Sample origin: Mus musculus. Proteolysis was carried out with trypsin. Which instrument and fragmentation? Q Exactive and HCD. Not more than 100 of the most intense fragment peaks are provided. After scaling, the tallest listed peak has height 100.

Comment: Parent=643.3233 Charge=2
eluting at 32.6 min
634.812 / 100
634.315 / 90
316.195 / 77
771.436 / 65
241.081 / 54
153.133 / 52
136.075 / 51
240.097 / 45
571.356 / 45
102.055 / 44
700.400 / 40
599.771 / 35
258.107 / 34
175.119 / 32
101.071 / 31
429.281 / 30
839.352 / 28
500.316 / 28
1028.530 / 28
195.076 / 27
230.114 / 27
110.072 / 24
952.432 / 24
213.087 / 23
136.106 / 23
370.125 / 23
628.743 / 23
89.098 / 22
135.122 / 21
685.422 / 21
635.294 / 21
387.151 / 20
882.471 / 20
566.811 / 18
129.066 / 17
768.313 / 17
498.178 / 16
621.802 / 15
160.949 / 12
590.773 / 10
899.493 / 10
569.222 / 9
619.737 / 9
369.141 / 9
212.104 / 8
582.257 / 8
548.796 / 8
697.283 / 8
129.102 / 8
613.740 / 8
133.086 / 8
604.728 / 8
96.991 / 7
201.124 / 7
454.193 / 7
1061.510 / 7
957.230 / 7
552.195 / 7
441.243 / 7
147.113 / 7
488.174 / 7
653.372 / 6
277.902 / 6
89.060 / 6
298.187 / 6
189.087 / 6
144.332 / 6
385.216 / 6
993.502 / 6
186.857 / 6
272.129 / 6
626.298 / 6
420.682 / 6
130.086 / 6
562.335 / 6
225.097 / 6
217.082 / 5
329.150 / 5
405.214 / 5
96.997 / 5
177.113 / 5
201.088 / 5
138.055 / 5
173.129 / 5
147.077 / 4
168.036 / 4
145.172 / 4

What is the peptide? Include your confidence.
QEEQAEAALYK[Label:13C(6)]
Probability: 99%

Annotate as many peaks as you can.
* 101.07 = a1
* 102.06 = immonium E
* 135.12 = y1-H2O
* 136.08 = immonium Y
* 136.11 = y1-NH3
* 153.13 = y1
* 201.09 = int. AE
* 230.11 = a2
* 240.10 = b2-H2O
* 241.08 = b2-NH3
* 258.11 = b2
* 298.19 = y2-H2O
* 316.20 = y2
* 369.14 = b3-H2O
* 370.13 = b3-NH3
* 387.15 = b3
* 429.28 = y3
* 441.24 = y8-H2O 2+
* 498.18 = b4-NH3
* 500.32 = y4
* 569.22 = b5-NH3
* 571.36 = y5
* 634.32 = precursor-H2O 2+
* 634.81 = precursor-NH3 2+
* 697.28 = b6-H2O
* 700.40 = y6
* 768.31 = b7-H2O
* 771.44 = y7
* 839.35 = b8-H2O
* 882.47 = y8-NH3
* 899.49 = y8
* 952.43 = b9-H2O
* 1028.53 = y9

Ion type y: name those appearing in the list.
y1, y2, y3, y4, y5, y6, y7, y8 and y9.

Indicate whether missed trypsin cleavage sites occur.
Missed sites: 0.